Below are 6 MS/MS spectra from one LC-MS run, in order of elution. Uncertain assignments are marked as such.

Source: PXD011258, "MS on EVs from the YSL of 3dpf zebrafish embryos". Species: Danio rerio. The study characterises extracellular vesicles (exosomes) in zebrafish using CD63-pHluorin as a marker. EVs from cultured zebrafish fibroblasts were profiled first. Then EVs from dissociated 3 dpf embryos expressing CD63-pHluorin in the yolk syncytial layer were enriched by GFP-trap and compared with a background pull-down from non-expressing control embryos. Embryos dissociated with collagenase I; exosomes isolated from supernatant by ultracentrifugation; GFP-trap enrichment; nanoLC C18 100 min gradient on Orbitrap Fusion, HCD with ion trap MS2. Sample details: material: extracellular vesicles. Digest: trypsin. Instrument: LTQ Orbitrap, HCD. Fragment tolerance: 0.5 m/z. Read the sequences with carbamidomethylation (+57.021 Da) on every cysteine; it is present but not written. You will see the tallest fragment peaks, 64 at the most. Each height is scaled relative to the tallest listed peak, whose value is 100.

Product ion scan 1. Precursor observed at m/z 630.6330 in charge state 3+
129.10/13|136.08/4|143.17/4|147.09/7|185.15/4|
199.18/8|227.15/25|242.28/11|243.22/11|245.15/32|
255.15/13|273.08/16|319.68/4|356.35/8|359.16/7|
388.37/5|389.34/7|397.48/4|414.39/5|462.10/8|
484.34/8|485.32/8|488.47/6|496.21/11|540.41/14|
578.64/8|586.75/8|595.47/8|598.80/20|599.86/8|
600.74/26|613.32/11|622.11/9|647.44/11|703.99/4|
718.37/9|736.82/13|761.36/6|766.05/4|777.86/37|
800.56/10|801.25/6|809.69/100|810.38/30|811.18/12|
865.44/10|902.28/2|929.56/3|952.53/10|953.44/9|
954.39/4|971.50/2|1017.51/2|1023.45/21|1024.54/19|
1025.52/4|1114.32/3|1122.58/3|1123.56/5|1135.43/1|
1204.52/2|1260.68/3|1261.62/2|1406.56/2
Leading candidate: [Acetyl]-TEPNM[Oxidation]HVASFAYSHIK
Confidence in the match: 85%
Lower-ranked matches: none of these, probability 15%
Formula: C84H124N22O26S; Calculated monoisotopic mass: 1888.8778 Da
Fragment ions:
129.10,y(1)-H2O
136.08,Y immonium
147.09,y(1)
199.18,y(3)²⁺
245.15,a(2)
255.15,b(2)-H2O
273.08,b(2)
397.48,y(3)
484.34,y(4)
586.75,b(10)²⁺
613.32,b(11)-H2O²⁺ or b(5)-H2O
622.11,b(11)²⁺ or y(11)-NH3²⁺
647.44,y(5)
718.37,y(6)
761.36,y(13)²⁺
800.56,y(14)-H2O²⁺
809.69,y(14)²⁺
865.44,y(7)
952.53,y(8)
1023.45,y(9)
1122.58,y(10)

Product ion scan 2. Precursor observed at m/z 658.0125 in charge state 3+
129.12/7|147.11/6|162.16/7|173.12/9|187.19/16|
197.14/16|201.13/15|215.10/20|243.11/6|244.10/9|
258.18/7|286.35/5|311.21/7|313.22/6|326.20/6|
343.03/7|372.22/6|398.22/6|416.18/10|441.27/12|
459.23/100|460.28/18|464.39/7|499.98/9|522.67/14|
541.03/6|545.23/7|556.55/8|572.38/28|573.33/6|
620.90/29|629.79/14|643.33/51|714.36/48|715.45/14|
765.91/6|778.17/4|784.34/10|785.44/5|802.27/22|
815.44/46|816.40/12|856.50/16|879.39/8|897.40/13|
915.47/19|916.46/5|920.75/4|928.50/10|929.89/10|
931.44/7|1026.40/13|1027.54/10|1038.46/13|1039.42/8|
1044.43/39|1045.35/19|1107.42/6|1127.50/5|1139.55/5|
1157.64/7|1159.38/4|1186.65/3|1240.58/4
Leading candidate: [Acetyl]-ATNSEKEIELTAALPSQK
Confidence in the match: 80%
Lower-ranked matches: none of these, probability 20%
Fragment ions:
129.12,y(1)-H2O
147.11,y(1)
197.14,b(2)-H2O
215.10,b(2)
258.18,y(2)-NH3
398.22,b(4)-H2O
416.18,b(4)
441.27,y(4)-H2O
459.23,y(4)
460.28,y(4) M+1
522.67,b(9)²⁺
545.23,b(5)
572.38,y(5)
573.33,y(5) M+1
620.90,b(11)-H2O²⁺
629.79,b(11)²⁺
643.33,y(6)
714.36,y(7)
715.45,y(7) M+1
784.34,b(7)-H2O
785.44,b(7)-H2O M+1
802.27,b(7)
815.44,y(8)
816.40,y(8) M+1
879.39,y(16)²⁺
897.40,b(8)-H2O
915.47,b(8)
916.46,b(8) M+1
928.50,y(9)
929.89,y(17)²⁺
1026.40,b(9)-H2O
1027.54,b(9)-H2O M+1
1044.43,b(9)
1045.35,b(9) M+1
1139.55,b(10)-H2O
1157.64,b(10)
1240.58,b(11)-H2O

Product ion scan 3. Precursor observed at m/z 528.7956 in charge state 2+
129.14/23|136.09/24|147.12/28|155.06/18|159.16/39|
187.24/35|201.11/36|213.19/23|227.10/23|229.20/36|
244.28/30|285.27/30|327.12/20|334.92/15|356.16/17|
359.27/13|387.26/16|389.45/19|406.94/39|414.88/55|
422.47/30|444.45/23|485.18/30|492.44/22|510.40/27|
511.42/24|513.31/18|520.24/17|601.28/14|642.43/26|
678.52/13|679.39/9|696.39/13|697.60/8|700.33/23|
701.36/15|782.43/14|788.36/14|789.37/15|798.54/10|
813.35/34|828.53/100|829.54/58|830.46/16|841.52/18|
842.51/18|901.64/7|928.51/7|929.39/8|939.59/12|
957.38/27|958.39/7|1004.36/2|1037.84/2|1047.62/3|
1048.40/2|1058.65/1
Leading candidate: VEWERLPK
Confidence in the match: 99%
Formula: C49H77N13O13; Calculated monoisotopic mass: 1055.5764 Da; Peptide ends: one end was not made by the enzyme
Fragment ions:
129.14,y(1)-H2O
147.12,y(1)
159.16,W immonium
201.11,a(2)
227.10,y(2)-NH3
229.20,b(2)
244.28,y(2)
387.26,a(3)
414.88,y(6)²⁺
513.31,y(4)
642.43,y(5)
700.33,b(5)
813.35,b(6)
828.53,y(6)
829.54,y(6) M+1
939.59,y(7)-H2O
957.38,y(7)
958.39,y(7) M+1

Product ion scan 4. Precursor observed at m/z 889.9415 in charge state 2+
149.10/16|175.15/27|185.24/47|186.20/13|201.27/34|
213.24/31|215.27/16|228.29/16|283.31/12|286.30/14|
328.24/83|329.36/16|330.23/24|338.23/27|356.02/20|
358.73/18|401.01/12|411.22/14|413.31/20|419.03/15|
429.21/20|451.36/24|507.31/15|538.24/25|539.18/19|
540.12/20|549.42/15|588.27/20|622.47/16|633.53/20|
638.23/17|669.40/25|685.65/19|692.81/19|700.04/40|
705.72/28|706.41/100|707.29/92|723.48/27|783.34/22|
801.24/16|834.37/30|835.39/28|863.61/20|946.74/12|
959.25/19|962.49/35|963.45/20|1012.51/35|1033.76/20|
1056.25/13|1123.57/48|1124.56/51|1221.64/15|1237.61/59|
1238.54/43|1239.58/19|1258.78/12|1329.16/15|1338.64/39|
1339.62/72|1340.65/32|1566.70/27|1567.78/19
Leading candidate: IVDITNCQQ[Deamidated]PASLYR
Confidence in the match: 60%
Lower-ranked matches: IVDITNCQ[Deamidated]QPASLYR, probability 35%
Protein: Vitellogenin 3, phosvitinless isoform X1 (vtg3, A0AC58GPD5)
Fragment ions for the leading candidate:
175.15,y(1)
185.24,a(2)
213.24,b(2)
328.24,b(3)
338.23,y(2)
413.31,a(4)
451.36,y(3)
538.24,y(4)
706.41,y(6)
1123.57,y(9)
1237.61,y(10)
1238.54,y(10) M+1
1338.64,y(11)
1566.70,y(13)
1567.78,y(13) M+1

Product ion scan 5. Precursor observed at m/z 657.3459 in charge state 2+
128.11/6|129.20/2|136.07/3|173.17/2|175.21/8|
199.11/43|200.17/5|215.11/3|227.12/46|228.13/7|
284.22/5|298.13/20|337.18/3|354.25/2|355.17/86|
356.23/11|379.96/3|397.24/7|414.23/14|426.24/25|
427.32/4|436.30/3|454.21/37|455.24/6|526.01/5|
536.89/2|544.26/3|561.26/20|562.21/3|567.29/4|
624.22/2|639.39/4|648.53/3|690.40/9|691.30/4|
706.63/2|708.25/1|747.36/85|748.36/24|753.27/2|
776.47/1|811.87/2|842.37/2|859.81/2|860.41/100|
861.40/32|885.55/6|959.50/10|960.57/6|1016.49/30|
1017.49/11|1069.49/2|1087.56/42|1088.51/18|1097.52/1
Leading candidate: [Delta:H(2)C(2)]-AEAGVLGEFPAAR
Confidence in the match: 80%
Lower-ranked matches: none of these, probability 20%
Fragment ions:
175.21,y(1)
199.11,a(2)
227.12,b(2)
298.13,b(3)
337.18,b(4)-H2O
355.17,b(4)
356.23,b(4) M+1
397.24,y(4)-NH3
414.23,y(4)
426.24,a(5)
436.30,b(5)-H2O
454.21,b(5)
455.24,b(5) M+1
561.26,y(5)
562.21,y(5) M+1
567.29,b(6)
624.22,b(7)
648.53,precursor-H2O²⁺
690.40,y(6)
691.30,y(6) M+1
747.36,y(7)
748.36,y(7) M+1
753.27,b(8)
842.37,y(8)-H2O
860.41,y(8)
861.40,y(8) M+1
959.50,y(9)
960.57,y(9) M+1
1016.49,y(10)
1017.49,y(10) M+1
1087.56,y(11)
1088.51,y(11) M+1

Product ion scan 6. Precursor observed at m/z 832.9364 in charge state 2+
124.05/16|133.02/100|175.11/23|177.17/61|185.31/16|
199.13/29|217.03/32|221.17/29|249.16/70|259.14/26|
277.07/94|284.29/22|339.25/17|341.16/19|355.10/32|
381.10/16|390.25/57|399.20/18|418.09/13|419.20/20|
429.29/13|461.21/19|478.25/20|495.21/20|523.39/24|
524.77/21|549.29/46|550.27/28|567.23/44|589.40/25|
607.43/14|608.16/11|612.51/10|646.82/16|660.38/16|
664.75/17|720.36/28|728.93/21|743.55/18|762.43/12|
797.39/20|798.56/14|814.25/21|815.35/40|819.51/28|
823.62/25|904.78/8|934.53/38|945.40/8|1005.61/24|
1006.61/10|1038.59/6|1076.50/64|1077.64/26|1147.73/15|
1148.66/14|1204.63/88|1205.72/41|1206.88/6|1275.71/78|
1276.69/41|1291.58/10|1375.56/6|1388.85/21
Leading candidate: [Acetyl]-AYLAGAAADVIEFGVR
Confidence in the match: 85%
Lower-ranked matches: none of these, probability 15%
Formula: C76H117N19O23; Calculated monoisotopic mass: 1663.8570 Da
Fragment ions:
175.11,y(1)
249.16,a(2)
259.14,b(2)-H2O
277.07,b(2)
390.25,b(3)
461.21,b(4)
478.25,y(4)
589.40,b(6)
607.43,y(5)
660.38,b(7)
720.36,y(6)
819.51,y(7)
934.53,y(8)
945.40,b(10)
1005.61,y(9)
1006.61,y(9) M+1
1076.50,y(10)
1077.64,y(10) M+1
1147.73,y(11)
1204.63,y(12)
1205.72,y(12) M+1
1275.71,y(13)
1276.69,y(13) M+1
1388.85,y(14)